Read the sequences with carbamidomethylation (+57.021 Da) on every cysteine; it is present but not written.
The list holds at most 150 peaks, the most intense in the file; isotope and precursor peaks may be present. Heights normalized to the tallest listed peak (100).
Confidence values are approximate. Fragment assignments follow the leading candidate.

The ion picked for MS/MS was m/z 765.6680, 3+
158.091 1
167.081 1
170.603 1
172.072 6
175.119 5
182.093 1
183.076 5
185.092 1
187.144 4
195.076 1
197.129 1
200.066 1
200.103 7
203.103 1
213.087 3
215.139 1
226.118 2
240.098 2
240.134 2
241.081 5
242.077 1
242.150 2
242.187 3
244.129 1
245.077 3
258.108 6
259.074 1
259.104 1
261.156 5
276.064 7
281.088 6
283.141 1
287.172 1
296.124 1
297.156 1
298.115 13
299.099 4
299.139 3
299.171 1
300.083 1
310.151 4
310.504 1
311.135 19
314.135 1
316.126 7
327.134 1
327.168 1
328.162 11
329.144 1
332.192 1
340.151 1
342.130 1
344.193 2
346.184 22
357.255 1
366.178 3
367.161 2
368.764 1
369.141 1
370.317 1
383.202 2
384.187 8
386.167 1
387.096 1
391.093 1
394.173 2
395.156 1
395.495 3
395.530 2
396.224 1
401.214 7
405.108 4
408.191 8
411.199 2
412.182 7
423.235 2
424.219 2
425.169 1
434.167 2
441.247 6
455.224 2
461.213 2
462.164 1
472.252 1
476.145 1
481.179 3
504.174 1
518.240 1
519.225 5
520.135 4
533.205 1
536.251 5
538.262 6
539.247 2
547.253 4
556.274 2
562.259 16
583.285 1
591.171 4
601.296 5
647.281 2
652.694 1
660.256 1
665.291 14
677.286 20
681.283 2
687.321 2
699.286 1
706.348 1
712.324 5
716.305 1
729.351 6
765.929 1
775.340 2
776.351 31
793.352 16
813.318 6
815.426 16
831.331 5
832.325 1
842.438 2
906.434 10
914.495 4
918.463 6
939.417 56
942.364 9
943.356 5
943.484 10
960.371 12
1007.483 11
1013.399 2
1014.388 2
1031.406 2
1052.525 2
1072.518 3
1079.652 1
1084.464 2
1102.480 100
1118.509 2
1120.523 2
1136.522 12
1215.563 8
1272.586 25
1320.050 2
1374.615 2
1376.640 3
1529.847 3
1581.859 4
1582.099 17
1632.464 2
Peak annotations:
ion	m/z
b3-NH3+	311.14
y6+	793.35
y5+	665.29
b8+	960.37
y9+	1136.52
y8+	1007.48
b3+	328.16
y7+	906.43
y8-CH4SO+	943.48
b8-H2O+	942.36
y3+	408.19
b2+	200.10
b5-H2O+	538.26
y6-CH4SO+	729.35
b4+	441.25
b7-H2O+	813.32
y2+	261.16
y4+	536.25
b8-NH3+	943.36
b2-NH3+	183.08
y4-NH3+	519.23
b7+	831.33
y5-CH4SO+	601.30
b3-H2O+	310.15
int. CDE	405.11
int. DCDE	520.14
y7-CH4SO+	842.44
b4-H2O+	423.24
y6-H2O+	775.34
b9+	1031.41
b5+	556.27
y5-H2O+	647.28
b5-NH3+	539.25
y3-CH4SO+	344.19
b9-H2O+	1013.40
b9-NH3+	1014.39
b4-NH3+	424.22
y9-H2O+	1118.51
int. QEQ	386.17
y4-H2O+	518.24
y4-CH4SO+	472.25
int. IDCD	504.17
b6+	716.31
int. QEQM[+15.9949]	533.21
int. DCD	391.09
b2-H2O+	182.09
int. CDEA	476.15
int. CDE-H2O	387.10
int. EAQ	329.14
y2-NH3+	244.13
Assignment: QAQIDCDEAQETLQEQM[+15.9949]NK (confidence 99%)
Theoretical neutral mass: 2293.9791 Da | Error: +1.3 ppm | Explained intensity: 31%
Looks chimeric with: NGSGIYYVDTDGNR, 2+, precursor 765.85. Ions: b2+ 172.07, y1+ 175.12, b3+ 259.10, b4+ 316.13, y3+ 346.18, y4+ 461.21, y5+ 562.26, y6+ 677.29, y7+ 776.35, y8+ 939.42, y9+ 1102.48, y10+ 1215.56, y11+ 1272.59

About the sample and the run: In terms of species, the sample is from Schistosoma mansoni. Recorded for this sample: material: esophageal fragment; time: adult, 45 days after mouse infection. Peptides were produced with trypsin as the protease.